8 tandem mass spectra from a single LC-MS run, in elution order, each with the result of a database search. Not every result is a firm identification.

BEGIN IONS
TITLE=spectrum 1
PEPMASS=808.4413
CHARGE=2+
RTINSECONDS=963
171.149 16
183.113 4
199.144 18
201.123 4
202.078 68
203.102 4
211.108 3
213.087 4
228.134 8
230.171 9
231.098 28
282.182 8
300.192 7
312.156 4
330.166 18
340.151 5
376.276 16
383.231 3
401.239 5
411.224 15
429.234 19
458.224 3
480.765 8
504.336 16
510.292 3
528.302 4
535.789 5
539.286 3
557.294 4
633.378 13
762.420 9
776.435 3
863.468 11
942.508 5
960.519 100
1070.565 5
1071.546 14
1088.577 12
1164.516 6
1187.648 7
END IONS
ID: VVTEVQPTEEQK(+229.16)
Estimated probability: 0.99
What each peak is: 171.149: a2, 183.113: internal-VT-18, 199.144: b2, 201.123: internal-VT, 203.102: internal-TE-28, 213.087: internal-TE-18, 228.134: internal-VQ, 230.171: cleaved tag, 231.098: internal-TE, 282.182: b3-18, 300.192: b3, 312.156: internal-VTE-18, 330.166: internal-VTE, 376.276: y1, 401.239: a4, 411.224: b4-18, 429.234: b4, 458.224: internal-TEVQ, 480.765: y6^2, 504.336: y2, 510.292: b5-18, 528.302: b5, 535.789: y7-18^2, 633.378: y3, 762.420: y4, 863.468: y5, 942.508: y6-18, 960.519: y6, 1070.565: y7-18, 1071.546: y7-17, 1088.577: y7, 1187.648: y8

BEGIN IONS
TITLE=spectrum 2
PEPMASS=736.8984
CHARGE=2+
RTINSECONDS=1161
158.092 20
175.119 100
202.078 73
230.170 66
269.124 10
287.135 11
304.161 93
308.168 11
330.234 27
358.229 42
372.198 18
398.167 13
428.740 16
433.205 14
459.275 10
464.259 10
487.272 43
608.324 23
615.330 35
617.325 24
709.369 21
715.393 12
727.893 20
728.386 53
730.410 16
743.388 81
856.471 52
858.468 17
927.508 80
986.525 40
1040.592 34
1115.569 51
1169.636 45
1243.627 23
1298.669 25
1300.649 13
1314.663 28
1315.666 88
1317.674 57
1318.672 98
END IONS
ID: (+229.16)-QEQQIAIEER
Estimated probability: 0.99
What each peak is: 158.092: y1-17, 175.119: y1, 230.170: cleaved tag, 287.135: y2-17, 304.161: y2, 330.234: a1, 358.229: b1, 433.205: y3, 459.275: a2, 487.272: b2, 615.330: b3, 617.325: y5, 715.393: a4, 727.893: precursor-18^2, 728.386: precursor-17^2, 730.410: y6, 743.388: b4, 856.471: b5, 858.468: y7, 927.508: b6, 986.525: y8, 1040.592: b7, 1115.569: y9, 1169.636: b8, 1298.669: b9

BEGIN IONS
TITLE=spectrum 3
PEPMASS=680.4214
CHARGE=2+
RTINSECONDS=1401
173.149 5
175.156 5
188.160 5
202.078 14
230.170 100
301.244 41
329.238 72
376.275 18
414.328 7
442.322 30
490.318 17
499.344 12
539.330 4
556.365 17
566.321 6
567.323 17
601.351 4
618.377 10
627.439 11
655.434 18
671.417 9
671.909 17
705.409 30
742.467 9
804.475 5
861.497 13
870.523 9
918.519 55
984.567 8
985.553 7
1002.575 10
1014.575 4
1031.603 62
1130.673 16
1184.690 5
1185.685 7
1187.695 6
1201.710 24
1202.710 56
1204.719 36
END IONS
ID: (+229.16)-VIGGVSQNK(+229.16)
Estimated probability: 0.99
What each peak is: 230.170: cleaved tag, 301.244: a1, 329.238: b1, 376.275: y1, 414.328: a2, 442.322: b2, 490.318: y2, 499.344: b3, 556.365: b4, 601.351: y3-17, 618.377: y3, 627.439: a5, 655.434: b5, 671.417: precursor-18^2, 671.909: precursor-17^2, 705.409: y4, 742.467: b6, 804.475: y5, 861.497: y6, 870.523: b7, 918.519: y7, 984.567: b8, 1014.575: y8-17, 1031.603: y8

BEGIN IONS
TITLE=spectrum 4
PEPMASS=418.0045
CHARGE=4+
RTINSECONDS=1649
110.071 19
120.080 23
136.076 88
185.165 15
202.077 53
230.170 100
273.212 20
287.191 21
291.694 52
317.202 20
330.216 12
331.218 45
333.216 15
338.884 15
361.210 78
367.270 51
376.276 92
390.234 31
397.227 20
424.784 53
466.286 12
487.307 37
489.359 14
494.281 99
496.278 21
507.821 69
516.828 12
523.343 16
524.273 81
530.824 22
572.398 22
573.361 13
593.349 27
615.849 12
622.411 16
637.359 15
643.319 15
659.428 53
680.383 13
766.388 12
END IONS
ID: (+229.16)-MYLT(-18.01)TDK(+229.16)K(+229.16)
Estimated probability: 0.45
Lower-ranked matches: (+229.16)-MYLTT(-18.01)DK(+229.16)K(+229.16) 0.45
The fragments leave the site open.
What each peak is for the first candidate: 136.076: immonium Y, 230.170: cleaved tag, 333.216: a1, 361.210: b1, 367.270: y2^2, 376.276: y1, 424.784: y3^2, 496.278: a2, 507.821: y5-18^2, 516.828: y5^2, 524.273: b2, 637.359: b3

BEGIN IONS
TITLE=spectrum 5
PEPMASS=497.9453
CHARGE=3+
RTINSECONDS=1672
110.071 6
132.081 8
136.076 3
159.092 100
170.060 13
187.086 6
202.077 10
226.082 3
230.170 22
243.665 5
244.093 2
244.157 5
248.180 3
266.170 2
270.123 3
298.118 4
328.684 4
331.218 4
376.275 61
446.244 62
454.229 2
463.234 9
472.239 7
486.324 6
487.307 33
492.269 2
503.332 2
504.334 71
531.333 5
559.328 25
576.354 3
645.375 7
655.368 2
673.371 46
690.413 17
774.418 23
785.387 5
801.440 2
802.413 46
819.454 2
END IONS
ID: unidentified

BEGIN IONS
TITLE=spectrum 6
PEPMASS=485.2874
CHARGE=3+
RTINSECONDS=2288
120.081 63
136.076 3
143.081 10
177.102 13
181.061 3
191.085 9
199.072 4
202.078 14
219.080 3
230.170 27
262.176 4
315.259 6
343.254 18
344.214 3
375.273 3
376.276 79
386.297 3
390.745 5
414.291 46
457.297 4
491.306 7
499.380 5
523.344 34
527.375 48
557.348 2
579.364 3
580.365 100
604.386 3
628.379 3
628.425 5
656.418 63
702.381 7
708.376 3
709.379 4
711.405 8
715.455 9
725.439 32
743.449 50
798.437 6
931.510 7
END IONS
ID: (+229.16)-IALESMGFK(+229.16)
Estimated probability: 0.99
What each peak is: 120.081: immonium F, 191.085: internal-SM-28, 219.080: internal-SM, 230.170: cleaved tag, 262.176: y2^2, 315.259: a1, 343.254: b1, 376.276: y1, 386.297: a2, 414.291: b2, 499.380: a3, 523.344: y2, 527.375: b3, 580.365: y3, 628.425: a4, 656.418: b4, 711.405: y4, 715.455: a5, 725.439: b5-18, 743.449: b5, 798.437: y5, 931.510: b7

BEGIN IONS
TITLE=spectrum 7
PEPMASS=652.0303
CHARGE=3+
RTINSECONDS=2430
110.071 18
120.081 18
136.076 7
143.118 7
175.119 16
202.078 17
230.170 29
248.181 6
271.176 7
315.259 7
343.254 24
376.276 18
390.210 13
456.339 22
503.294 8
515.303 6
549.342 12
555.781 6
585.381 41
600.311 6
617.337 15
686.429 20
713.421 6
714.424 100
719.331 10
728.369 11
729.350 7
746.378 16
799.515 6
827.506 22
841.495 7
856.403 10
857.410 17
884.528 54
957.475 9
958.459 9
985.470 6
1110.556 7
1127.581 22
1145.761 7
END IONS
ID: (+229.16)-LLEEIGLT(-18.01)QENLSQR
Estimated probability: 0.85
What each peak is: 175.119: y1, 230.170: cleaved tag, 315.259: a1, 343.254: b1, 390.210: y3, 456.339: b2, 503.294: y4, 555.781: y10-17^2, 585.381: b3, 600.311: y5-17, 617.337: y5, 686.429: a4, 714.424: b4, 728.369: y6-18, 729.350: y6-17, 746.378: y6, 799.515: a5, 827.506: b5, 857.410: y7-17, 884.528: b6, 957.475: y8, 1110.556: y10-17, 1127.581: y10

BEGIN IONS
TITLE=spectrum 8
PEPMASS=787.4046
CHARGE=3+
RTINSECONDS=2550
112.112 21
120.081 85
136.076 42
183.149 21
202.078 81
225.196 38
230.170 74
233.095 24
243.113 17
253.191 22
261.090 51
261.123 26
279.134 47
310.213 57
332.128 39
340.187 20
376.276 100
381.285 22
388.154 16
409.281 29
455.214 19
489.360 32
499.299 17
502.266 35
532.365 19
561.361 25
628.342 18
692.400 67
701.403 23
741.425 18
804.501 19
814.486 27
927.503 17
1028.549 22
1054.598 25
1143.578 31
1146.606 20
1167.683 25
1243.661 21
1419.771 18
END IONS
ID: (+229.16)-TVEELMDAVDTWIEQPVR
Estimated probability: 0.90
What each peak is: 230.170: cleaved tag, 499.299: y4, 628.342: y5, 741.425: y6, 927.503: y7, 1028.549: y8, 1143.578: y9

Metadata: Taxon: Chryseobacterium sp. P567. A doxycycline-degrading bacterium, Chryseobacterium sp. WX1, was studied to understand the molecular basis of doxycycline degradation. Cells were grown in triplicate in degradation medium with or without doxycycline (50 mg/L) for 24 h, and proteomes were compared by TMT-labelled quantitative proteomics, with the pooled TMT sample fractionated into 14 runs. Sample details: strain: WX1; material: cells; time: 24 h; medium: doxycycline degradation medium. Cleavage enzyme: trypsin. Instrument and fragmentation method: Orbitrap Exploris 480, HCD.